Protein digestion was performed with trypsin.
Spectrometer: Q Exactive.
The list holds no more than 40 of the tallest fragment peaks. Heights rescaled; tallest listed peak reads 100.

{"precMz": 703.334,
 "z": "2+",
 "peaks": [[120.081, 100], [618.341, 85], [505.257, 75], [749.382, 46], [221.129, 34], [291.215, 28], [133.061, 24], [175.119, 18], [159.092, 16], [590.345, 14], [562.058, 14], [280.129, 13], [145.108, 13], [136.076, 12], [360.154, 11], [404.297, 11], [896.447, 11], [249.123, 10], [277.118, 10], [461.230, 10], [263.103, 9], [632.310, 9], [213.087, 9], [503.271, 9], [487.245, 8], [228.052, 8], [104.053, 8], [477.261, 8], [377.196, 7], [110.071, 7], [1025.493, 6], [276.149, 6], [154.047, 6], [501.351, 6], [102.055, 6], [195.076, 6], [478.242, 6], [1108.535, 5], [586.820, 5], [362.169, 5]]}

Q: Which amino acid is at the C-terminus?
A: N (asparagine).

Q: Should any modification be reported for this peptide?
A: Yes, record an iTRAQ 4-plex tag on the N-terminus.

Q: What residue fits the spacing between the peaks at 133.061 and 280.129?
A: The gap equals 147.068 and corresponds to phenylalanine (F), which has a residue mass of 147.068.

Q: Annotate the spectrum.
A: E immonium 102.06; M immonium 104.05; F immonium 120.08; y_1 133.06; whole tag 145.11; TF-CO internal 221.13; TF internal 249.12; y_2-NH3 263.10; b_1 276.15; FE internal 277.12; y_2 280.13; b_2 377.20; a_3 477.26; b_3-H2O 487.25; b_3 505.26; a_4 590.35; b_4 618.34; b_5 749.38; b_6 896.45; b_7 1025.49; b_8-H2O 1108.54

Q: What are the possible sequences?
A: [iTRAQ4plex]-MTQIMFETFN (prob. 0.99)

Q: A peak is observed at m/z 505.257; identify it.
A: The peak at m/z 505.257 is b_3: the first 3 residues (MTQ), charge 1+.

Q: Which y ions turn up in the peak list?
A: y1 and y2.

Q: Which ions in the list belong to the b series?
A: b1, b2, b3, b4, b5, b6 and b7.

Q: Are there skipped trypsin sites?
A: No missed cleavages.